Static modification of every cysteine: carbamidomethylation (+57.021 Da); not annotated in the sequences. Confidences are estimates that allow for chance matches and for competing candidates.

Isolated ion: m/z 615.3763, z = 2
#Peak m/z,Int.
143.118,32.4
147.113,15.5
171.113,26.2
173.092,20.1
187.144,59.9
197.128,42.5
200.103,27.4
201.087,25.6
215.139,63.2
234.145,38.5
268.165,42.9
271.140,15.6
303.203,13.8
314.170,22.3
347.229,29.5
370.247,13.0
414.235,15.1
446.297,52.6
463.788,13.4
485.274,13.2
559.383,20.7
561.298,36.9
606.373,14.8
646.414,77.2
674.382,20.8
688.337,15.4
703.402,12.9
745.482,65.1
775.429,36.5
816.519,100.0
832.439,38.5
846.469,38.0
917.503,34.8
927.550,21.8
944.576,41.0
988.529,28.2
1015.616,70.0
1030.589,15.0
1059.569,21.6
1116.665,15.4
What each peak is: 147.113 [y1]; 234.145 [y2]; 347.229 [y3]; 446.297 [y4]; 559.383 [y5]; 646.414 [y6]; 745.482 [y7]; 816.519 [y8]; 944.576 [y9]; 1015.616 [y10]; 1116.665 [y11]; 215.139 [b2]; 414.235 [b4]; 485.274 [b5]; 927.550 [y9-NH3]; 463.788 [y9-H2O(2+)]; 197.128 [b2-H2O]; 268.165 [b3-H2O]; 187.144 [a2]; 606.373 [parent-H2O(2+)]; 173.092 [TA internal]; 200.103 [AQ internal]; 271.140 [AQA internal]
Shortlist:
#1 LTAQAVSIVISK	very strong
Formula: C55H100N14O17
Precursor error: -0.8 ppm
Intensity explained: 67%
Bond coverage: 11 of 11
Further peaks fit a co-eluting peptide: GLAGVENVTELK (2+), giving 171.113 [b2]; 703.402 [y6]; 832.439 [y7]; 988.529 [y9]; 1059.569 [y10]

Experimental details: Sample conditions: run type: standard. Fragment ions were generated by HCD. The peptides are synthetic standards.